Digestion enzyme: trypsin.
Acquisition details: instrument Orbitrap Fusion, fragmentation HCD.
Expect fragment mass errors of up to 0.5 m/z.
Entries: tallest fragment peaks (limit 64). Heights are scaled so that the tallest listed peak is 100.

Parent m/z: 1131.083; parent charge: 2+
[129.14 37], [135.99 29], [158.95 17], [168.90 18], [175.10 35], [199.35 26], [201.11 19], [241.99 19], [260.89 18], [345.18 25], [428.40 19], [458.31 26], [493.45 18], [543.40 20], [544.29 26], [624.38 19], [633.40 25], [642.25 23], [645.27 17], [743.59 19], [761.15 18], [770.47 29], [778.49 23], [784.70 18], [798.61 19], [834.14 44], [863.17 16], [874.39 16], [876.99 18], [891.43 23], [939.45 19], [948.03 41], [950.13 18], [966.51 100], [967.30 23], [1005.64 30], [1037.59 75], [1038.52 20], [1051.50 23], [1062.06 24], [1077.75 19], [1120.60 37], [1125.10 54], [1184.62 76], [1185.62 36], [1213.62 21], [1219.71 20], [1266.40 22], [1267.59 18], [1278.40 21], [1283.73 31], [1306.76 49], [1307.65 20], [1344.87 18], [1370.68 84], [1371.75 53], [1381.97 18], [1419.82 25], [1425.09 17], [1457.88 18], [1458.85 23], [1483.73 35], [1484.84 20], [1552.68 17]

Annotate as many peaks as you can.
175.10 (y1); 345.18 (y3); 458.31 (y4); 624.38 (y6-H2O); 642.25 (y6 or y13^2); 761.15 (b7-NH3); 770.47 (y8); 874.39 (b8-NH3); 891.43 (b8); 966.51 (y10); 1037.59 (y11); 1038.52 (y11 13C); 1184.62 (y12); 1185.62 (y12 13C); 1278.40 (b12-NH3); 1283.73 (y13); 1370.68 (y14); 1371.75 (y14 13C); 1483.73 (y15); 1484.84 (y15 13C)

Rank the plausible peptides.
MTDSNTQLSVM(+15.99)APVGAALLGLR
Estimated probability: 0.99